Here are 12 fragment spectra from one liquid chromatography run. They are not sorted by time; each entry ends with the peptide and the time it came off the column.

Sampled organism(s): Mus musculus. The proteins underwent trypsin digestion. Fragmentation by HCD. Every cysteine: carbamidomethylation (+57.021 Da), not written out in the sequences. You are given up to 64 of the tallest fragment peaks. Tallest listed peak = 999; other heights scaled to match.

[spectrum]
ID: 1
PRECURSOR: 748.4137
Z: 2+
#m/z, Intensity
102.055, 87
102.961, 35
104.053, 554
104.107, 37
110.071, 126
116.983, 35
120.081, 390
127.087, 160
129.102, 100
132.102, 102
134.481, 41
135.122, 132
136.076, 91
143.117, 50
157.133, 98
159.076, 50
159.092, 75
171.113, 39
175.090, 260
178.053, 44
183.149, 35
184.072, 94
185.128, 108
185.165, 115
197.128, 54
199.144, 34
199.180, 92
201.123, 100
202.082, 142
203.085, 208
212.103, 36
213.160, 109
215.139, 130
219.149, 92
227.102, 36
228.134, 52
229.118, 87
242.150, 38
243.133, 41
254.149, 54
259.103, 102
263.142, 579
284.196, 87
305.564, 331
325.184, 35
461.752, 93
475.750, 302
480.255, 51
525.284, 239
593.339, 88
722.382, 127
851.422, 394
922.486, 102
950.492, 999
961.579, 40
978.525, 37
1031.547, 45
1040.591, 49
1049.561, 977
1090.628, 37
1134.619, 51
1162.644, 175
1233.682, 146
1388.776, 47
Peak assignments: y(1) (132.102), y(2) (263.142), b(2) (185.128), b(5) (480.255), b(6) (593.339), b(7) (722.382), b(8) (851.422), b(9) (950.492), b(9)^2 (475.750), b(10) (1049.561), b(10)^2 (525.284), b(11) (1162.644), b(12) (1233.682), b(4)-H2O (325.184), b(10)-H2O (1031.547), a(2) (157.133), int. TG (159.076), int. AM-CO (175.090), int. VL-CO (185.165), int. LT-H2O (197.128), int. VV (199.144), int. EV-CO (201.123), int. AM (203.085), int. VL (213.160), int. LT (215.139), int. EV (229.118), int. LE (243.133), int. VLA (284.196), imm. E (102.055), imm. M (104.053), imm. H (110.071)
ID: ALTGHLEEVVLAML [almost certain]
RT (min): 74.2

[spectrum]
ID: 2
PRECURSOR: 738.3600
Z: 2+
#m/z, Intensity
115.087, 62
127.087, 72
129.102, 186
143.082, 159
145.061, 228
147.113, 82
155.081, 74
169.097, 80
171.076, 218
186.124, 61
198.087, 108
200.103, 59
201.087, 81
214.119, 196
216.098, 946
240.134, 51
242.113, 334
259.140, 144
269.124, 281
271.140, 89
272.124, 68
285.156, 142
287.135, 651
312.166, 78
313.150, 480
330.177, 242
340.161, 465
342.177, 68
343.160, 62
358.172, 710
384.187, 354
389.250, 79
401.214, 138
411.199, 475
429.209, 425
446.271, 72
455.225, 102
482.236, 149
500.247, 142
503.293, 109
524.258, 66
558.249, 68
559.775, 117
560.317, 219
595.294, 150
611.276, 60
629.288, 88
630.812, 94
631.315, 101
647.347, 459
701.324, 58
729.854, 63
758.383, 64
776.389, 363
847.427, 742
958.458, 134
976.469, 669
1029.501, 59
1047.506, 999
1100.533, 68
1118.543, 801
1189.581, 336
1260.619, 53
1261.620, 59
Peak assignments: y(1) (147.113), y(4) (389.250), y(5) (446.271), y(6) (503.293), y(7) (560.317), y(8) (647.347), y(9) (776.389), y(10) (847.427), y(11) (976.469), y(12) (1047.506), y(12)^2 (524.258), y(13) (1118.543), y(13)^2 (559.775), y(14) (1189.581), y(14)^2 (595.294), y(15) (1260.619), y(15)^2 (630.812), b(2) (145.061), b(3) (216.098), b(4) (287.135), b(5) (358.172), b(6) (429.209), b(7) (500.247), b(8) (629.288), y(1)-H2O (129.102), y(9)-H2O (758.383), y(11)-H2O (958.458), y(12)-H2O (1029.501), y(13)-H2O (1100.533), b(3)-H2O (198.087), b(4)-H2O (269.124), b(5)-H2O (340.161), b(6)-H2O (411.199), b(7)-H2O (482.236), b(8)-H2O (611.276), a(4) (259.140), a(5) (330.177), a(6) (401.214), int. AA-CO (115.087), int. AA (143.082), int. GK (186.124), int. GAA (200.103), int. AE (201.087), int. AAA (214.119), int. GAAA (271.140), int. AAE (272.124), int. AAAA (285.156), int. AAAE (343.160), y(15)^2 isotope (631.315), y(15) isotope (1261.620)
ID: SGAAAAAEAESGGGGGKK [almost certain]
RT (min): 21.5

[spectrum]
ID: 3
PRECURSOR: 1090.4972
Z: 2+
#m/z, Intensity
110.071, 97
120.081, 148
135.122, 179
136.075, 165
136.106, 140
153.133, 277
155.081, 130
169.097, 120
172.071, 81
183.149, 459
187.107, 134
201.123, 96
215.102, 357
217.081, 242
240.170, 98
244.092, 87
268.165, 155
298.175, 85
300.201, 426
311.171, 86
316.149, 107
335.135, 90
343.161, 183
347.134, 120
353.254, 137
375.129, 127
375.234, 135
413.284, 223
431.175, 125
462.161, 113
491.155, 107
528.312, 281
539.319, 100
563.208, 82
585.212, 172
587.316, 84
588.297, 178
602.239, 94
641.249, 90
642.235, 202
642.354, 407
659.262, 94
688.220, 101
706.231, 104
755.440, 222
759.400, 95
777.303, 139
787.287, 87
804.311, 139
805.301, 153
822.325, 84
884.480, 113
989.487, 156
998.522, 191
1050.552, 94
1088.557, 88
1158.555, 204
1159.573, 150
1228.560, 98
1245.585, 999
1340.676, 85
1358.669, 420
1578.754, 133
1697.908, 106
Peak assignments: y(1) (153.133), y(2) (300.201), y(3) (413.284), y(4) (528.312), y(5) (642.354), y(6) (755.440), y(7) (884.480), y(8) (998.522), y(9) (1158.555), y(10) (1245.585), y(11) (1358.669), y(13) (1578.754), b(2) (215.102), b(3) (316.149), b(4) (431.175), b(6) (602.239), b(7) (659.262), b(8) (822.325), y(1)-H2O (135.122), y(1)-NH3 (136.106), y(10)-NH3 (1228.560), b(6)-NH3 (585.212), b(7)-H2O (641.249), b(7)-NH3 (642.235), b(8)-H2O (804.311), b(8)-NH3 (805.301), a(2) (187.107), int. GN (172.071), int. IS (201.123), int. DT (217.081), int. NE (244.092), int. NGY (335.135), int. LND (343.161), int. SCNE (491.155), imm. F (120.081), imm. Y (136.075)
ID: VDTDGNGYISCNELNDLFK(+6.02) [almost certain]
RT (min): 60.5

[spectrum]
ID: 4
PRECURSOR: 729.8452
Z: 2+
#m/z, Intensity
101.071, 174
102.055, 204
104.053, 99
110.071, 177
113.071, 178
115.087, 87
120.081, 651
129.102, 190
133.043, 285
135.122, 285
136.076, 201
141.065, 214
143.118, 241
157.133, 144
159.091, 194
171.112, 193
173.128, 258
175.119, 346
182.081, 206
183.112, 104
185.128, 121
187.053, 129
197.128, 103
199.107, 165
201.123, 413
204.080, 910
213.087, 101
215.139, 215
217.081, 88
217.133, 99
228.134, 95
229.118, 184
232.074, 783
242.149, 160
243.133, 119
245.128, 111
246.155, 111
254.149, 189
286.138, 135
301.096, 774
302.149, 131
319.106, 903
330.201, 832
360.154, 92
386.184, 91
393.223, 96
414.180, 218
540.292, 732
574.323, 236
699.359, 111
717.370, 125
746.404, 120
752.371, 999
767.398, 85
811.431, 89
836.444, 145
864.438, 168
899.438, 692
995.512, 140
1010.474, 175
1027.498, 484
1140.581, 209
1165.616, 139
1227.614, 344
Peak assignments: y(1) (175.119), y(2) (246.155), y(3) (393.223), y(4) (540.292), y(6) (752.371), y(7) (899.438), y(8) (1027.498), y(9) (1140.581), y(10) (1227.614), b(2) (232.074), b(3) (319.106), y(8)-NH3 (1010.474), b(3)-H2O (301.096), b(4)-H2O (414.180), a(1) (133.043), a(2) (204.080), int. SL-CO (173.128), int. SL-H2O (183.112), int. SL (201.123), int. PD (213.087), int. FP-CO (217.133), int. LQ (242.149), int. FP (245.128), int. FPD (360.154), imm. Q (101.071), imm. F (120.081)
ID: CASLQFPDFFAR [almost certain]
RT (min): 61.3

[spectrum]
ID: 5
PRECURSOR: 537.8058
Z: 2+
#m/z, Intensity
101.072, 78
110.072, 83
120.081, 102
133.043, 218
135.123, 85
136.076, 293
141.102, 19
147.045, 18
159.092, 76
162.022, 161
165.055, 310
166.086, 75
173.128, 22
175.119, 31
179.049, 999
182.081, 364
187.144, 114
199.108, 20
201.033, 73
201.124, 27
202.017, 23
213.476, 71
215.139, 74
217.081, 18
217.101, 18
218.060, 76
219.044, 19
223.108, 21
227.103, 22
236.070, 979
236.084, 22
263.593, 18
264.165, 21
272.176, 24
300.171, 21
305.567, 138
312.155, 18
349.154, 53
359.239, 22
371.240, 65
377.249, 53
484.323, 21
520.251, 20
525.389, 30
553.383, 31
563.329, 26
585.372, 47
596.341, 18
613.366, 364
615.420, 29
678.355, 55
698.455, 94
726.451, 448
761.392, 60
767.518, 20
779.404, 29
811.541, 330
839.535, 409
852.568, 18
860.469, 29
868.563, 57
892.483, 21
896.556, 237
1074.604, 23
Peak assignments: y(1) (179.049), y(2) (236.070), y(3) (349.154), y(7) (860.469), b(2) (215.139), b(3) (371.240), b(4) (484.323), b(5) (613.366), b(6) (726.451), b(7) (839.535), b(8) (896.556), y(2)-H2O (218.060), b(5)-NH3 (596.341), a(2) (187.144), a(5) (585.372), a(6) (698.455), a(7) (811.541), a(8) (868.563), precursor (1074.604), imm. C(cam) (133.043)
ID: TLRLELLGC [highly likely]
RT (min): 54.2

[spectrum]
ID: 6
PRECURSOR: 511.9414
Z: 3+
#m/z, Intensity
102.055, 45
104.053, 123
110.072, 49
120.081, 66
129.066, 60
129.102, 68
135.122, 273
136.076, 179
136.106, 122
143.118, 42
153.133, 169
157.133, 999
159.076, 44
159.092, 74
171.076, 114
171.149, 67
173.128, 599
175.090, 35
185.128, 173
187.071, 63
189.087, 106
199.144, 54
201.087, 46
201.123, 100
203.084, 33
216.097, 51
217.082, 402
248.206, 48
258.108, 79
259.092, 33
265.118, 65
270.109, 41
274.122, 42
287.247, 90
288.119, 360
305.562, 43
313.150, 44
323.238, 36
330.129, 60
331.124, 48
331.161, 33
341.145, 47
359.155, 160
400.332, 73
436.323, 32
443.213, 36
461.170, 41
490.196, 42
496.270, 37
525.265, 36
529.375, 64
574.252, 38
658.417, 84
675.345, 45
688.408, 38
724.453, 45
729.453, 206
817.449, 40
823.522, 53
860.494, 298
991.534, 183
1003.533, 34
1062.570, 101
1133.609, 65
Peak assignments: y(1) (153.133), y(2) (287.247), y(3) (400.332), y(4) (529.375), y(5) (658.417), y(6) (729.453), y(7) (860.494), y(8) (991.534), y(8)^2 (496.270), y(9) (1062.570), y(10) (1133.609), y(12)^2 (675.345), b(2) (185.128), y(1)-H2O (135.122), y(1)-NH3 (136.106), b(6)-H2O (525.265), a(2) (157.133), int. DA-CO (159.076), int. AM-CO (175.090), int. DA (187.071), int. TD-CO (189.087), int. AE (201.087), int. AM (203.084), int. TD (217.082), int. LK(+6.02) (248.206), int. DAA (258.108), int. EE (259.092), int. TDA-H2O (270.109), int. AAM (274.122), int. TDA (288.119), int. AEE (330.129), int. TDAA (359.155), int. AEEL (443.213), int. MAEE (461.170), imm. E (102.055), imm. M (104.053)
ID: AITDAAMMAEELK(+6.02)K(+6.02) [almost certain]
RT (min): 43.0

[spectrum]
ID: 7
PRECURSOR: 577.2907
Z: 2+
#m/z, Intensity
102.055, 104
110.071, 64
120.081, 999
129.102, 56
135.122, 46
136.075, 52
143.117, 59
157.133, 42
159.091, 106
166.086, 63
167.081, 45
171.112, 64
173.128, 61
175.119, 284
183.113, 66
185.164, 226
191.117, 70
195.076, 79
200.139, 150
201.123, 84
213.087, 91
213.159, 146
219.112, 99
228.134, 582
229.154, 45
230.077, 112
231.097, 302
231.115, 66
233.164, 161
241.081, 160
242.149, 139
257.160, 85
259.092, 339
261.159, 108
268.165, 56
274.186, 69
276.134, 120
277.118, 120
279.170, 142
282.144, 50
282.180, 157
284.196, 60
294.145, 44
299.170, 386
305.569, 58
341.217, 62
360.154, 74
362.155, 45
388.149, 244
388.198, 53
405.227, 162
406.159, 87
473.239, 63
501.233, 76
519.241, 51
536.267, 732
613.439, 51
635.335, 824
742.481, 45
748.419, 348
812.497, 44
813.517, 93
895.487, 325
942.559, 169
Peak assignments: y(1) (175.119), y(2) (274.186), y(3) (405.227), y(4) (536.267), y(5) (635.335), y(6) (748.419), y(7) (895.487), b(2) (259.092), b(3) (406.159), b(4) (519.241), y(2)-NH3 (257.160), y(3)-NH3 (388.198), b(2)-H2O (241.081), b(3)-H2O (388.149), b(4)-H2O (501.233), a(1) (102.055), a(2) (231.097), int. LV-CO (185.164), int. LV (213.159), int. VM (231.115), int. FL-CO (233.164), int. FL (261.159), int. EF (277.118), int. VMM (362.155), imm. F (120.081)
ID: EEFLVMMVR [almost certain]
RT (min): 56.6

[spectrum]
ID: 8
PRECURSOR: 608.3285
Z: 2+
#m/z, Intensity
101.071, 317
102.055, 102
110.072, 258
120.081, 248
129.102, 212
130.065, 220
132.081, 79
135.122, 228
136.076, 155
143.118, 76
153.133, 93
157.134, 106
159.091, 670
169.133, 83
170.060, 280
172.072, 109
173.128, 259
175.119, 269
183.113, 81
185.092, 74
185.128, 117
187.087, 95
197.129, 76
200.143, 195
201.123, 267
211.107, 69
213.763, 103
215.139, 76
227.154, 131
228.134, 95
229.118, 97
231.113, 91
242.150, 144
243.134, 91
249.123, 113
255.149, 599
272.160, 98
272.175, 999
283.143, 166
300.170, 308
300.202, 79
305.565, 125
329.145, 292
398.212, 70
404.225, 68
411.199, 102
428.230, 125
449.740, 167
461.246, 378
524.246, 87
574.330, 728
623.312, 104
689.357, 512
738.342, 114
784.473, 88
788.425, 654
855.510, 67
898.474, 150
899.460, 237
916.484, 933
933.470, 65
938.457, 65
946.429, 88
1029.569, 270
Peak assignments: y(1) (175.119), y(3) (404.225), y(4) (461.246), y(5) (574.330), y(6) (689.357), y(7) (788.425), y(8) (916.484), y(9) (1029.569), b(2) (300.170), b(3) (428.230), y(8)-H2O (898.474), y(8)-NH3 (899.460), y(8)-H2O^2 (449.740), b(3)-NH3 (411.199), a(2) (272.175), int. DL-CO (201.123), int. QV (228.134), int. DL (229.118), int. LQ (242.150), int. LGT (272.160), imm. Q (101.071), imm. W (159.091)
ID: WLQVDLGTQR [almost certain]
RT (min): 47.1

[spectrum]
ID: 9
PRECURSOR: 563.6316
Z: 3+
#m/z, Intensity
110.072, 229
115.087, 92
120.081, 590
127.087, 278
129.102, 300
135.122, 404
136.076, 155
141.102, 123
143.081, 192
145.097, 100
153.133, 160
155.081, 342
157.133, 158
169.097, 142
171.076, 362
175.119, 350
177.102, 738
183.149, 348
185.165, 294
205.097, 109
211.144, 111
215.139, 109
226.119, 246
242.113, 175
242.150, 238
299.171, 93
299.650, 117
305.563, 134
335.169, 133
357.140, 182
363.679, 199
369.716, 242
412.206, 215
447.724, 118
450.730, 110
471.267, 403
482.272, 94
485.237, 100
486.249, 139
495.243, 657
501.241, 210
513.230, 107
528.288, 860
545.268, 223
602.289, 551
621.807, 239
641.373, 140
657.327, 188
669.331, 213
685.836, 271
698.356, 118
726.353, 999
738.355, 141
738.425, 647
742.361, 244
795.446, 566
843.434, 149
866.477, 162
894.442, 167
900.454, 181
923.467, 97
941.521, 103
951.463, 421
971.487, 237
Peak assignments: y(1) (175.119), y(5) (471.267), y(6) (528.288), y(7) (641.373), y(8) (738.425), y(8)^2 (369.716), y(9) (795.446), y(10) (866.477), y(11)^2 (482.272), b(5) (501.241), b(6)^2 (299.650), b(7) (669.331), b(7)^2 (335.169), b(8) (726.353), b(8)^2 (363.679), b(9)^2 (412.206), b(10) (894.442), b(10)^2 (447.724), b(11) (951.463), a(8) (698.356), a(11) (923.467), int. GPA (226.119)
ID: RGETGPAGPAGPIGPAGAR [almost certain]
RT (min): 29.6

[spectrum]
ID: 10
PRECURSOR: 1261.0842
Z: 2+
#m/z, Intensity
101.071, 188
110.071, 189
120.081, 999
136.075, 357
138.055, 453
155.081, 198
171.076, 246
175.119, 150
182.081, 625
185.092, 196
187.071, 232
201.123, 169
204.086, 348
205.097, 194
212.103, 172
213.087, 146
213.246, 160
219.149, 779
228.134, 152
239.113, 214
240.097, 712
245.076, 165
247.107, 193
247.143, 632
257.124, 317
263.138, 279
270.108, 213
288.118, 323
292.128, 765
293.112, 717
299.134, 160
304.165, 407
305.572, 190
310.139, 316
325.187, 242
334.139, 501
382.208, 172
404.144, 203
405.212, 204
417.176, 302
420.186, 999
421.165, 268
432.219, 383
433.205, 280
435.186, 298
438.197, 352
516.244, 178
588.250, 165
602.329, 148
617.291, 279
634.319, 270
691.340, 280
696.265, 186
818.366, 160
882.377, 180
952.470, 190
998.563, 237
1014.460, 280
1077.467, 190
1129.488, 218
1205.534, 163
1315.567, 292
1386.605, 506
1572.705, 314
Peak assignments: y(1) (182.081), y(2) (310.139), y(3) (438.197), y(5) (634.319), y(6) (691.340), y(9) (1014.460), y(10) (1129.488), y(11) (1315.567), y(12) (1386.605), y(14) (1572.705), b(2) (247.143), b(3) (304.165), b(4) (433.205), y(2)-H2O (292.128), y(2)-NH3 (293.112), y(3)-H2O (420.186), b(5)-H2O (516.244), b(6)-H2O (617.291), b(8)-H2O (818.366), a(2) (219.149), a(4) (405.212), int. GP (155.081), int. GE (187.071), int. SL (201.123), int. FG (205.097), int. VQ (228.134), int. QQ (257.124), int. DGP (270.108), int. GET (288.118), int. PVQ (325.187), int. FGE (334.139), int. GPVQ (382.208), int. FGET (435.186), imm. Q (101.071), imm. H (110.071), imm. F (120.081), imm. Y (136.075)
ID: VFGETTNSLSVAWDHADGPVQQY [almost certain]
RT (min): 56.9

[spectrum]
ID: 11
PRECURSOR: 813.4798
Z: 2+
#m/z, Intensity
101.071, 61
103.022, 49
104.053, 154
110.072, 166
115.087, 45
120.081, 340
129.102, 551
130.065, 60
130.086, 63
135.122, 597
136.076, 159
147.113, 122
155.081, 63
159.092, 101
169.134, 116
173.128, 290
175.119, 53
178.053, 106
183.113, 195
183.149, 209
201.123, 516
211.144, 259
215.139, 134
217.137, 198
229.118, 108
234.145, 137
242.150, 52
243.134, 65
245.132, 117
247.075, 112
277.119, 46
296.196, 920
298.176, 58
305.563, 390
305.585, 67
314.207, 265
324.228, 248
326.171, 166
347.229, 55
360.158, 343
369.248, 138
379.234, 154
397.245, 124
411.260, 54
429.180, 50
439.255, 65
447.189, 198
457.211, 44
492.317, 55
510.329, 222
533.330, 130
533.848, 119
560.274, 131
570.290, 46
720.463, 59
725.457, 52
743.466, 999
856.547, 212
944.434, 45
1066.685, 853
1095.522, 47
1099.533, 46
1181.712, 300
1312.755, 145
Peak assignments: y(1) (147.113), y(2) (234.145), y(3) (347.229), y(5) (533.330), y(7) (743.466), y(8) (856.547), y(10) (1066.685), y(10)^2 (533.848), y(11) (1181.712), y(12) (1312.755), b(2) (201.123), b(3) (314.207), b(5) (560.274), y(1)-H2O (129.102), y(1)-NH3 (130.086), y(7)-H2O (725.457), b(2)-H2O (183.113), b(3)-H2O (296.196), a(2) (173.128), int. PL-CO (183.149), int. PL (211.144), int. LM-CO (217.137), int. LM (245.132), int. MD (247.075), int. PLS (298.176), int. PLL (324.228), int. DPL (326.171), int. LMD (360.158), int. PLSV (397.245), int. LPLS (411.260), int. DPLL (439.255), int. SLMD (447.189), int. LMDP (457.211), int. PLSVL (510.329), imm. M (104.053)
ID: LSLMDPLLPLSVLSK [almost certain]
RT (min): 75.7

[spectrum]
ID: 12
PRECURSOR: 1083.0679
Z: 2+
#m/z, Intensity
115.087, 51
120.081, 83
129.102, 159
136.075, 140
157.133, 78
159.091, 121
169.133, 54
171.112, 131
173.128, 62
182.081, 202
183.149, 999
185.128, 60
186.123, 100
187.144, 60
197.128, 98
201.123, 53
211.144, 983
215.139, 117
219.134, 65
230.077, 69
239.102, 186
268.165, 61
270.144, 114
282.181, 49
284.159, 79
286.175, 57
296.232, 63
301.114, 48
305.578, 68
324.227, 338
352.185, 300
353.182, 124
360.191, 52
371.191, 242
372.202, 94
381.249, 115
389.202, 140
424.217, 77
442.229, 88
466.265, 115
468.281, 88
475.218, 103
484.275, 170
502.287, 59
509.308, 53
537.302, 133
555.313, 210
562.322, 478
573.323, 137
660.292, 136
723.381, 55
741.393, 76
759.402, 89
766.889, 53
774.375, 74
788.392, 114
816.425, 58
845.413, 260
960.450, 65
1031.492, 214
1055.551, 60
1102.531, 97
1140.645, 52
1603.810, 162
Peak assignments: y(1) (182.081), y(2) (239.102), y(3) (352.185), y(5) (562.322), b(4) (389.202), b(5) (502.287), b(6) (573.323), b(7) (759.402), b(8) (816.425), b(11) (1140.645), b(15)^2 (766.889), b(16) (1603.810), y(15)-NH3^2 (788.392), b(3)-H2O (270.144), b(4)-H2O (371.191), b(5)-H2O (484.275), b(6)-H2O (555.313), b(7)-H2O (741.393), int. DGG (230.077), int. TLA-H2O (268.165), int. API (282.181), int. TLA (286.175), int. DGGA (301.114), int. PII (324.227), int. PVY (360.191), int. WGK (372.202), int. PIIG (381.249), int. PVYD (475.218), imm. Y (136.075), imm. W (159.091)
ID: SSITLAWGKPVYDGGAPIIGY [almost certain]
RT (min): 63.2